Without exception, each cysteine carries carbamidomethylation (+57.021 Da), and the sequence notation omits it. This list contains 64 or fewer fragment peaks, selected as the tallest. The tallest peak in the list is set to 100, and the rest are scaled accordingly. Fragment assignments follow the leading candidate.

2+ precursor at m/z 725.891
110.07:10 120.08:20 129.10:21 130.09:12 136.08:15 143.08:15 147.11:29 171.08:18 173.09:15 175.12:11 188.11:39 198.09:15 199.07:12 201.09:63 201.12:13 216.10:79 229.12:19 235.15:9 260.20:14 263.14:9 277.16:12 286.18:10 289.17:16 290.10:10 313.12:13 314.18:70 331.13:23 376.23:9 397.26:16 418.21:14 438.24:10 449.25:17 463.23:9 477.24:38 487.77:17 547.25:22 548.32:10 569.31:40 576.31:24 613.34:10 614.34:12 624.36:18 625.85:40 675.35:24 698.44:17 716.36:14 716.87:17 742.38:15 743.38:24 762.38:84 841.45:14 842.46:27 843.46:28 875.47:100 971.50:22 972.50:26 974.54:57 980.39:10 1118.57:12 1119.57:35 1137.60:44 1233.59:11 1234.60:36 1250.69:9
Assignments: y1 175.12 | y3 289.17 | y4 418.21 | y5 547.25 | y6 675.35 | y7 762.38 | y8 875.47 | y8(2+) 438.24 | y9 974.54 | y9(2+) 487.77 | y10 1137.60 | y10(2+) 569.31 | y11 1250.69 | y11(2+) 625.85 | b2 201.09 | b3 314.18 | b4 477.24 | b5 576.31 | a2 173.09 | a3 286.18 | a4 449.25 | int LS 201.12 | int YV-CO 235.15 | int YV 263.14 | int IY 277.16 | immonium Y 136.08
Assignment: AEIYVLSKEEGGR (firm, 99%)
Modifications: none; Monoisotopic mass: 1449.7464 Da; Cleavages seen: 10 of 12; Observed mass: 1449.767 Da; Residues the ladder does not order: A1-E2
Likely co-fragmented peptide: NTDFEVETDHLK (2+, m/z 724.35): y1 147.11 | b2 216.10 | y2 260.20 | b3 331.13 | y3 397.26 | y5 613.34 | y6 742.38 | y7 841.45

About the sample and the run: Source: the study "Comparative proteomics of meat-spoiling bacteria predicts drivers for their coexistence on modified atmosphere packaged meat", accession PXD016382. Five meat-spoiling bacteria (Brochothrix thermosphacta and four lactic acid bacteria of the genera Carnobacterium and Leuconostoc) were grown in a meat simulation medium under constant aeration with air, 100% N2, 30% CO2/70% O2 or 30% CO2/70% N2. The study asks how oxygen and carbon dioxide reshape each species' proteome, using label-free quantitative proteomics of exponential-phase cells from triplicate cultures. The sample: material: bacterial cells; medium: meat simulation medium; time: exponential growth phase. Protease for the digest: trypsin. Data were collected with HCD fragmentation on Q Exactive HF-X.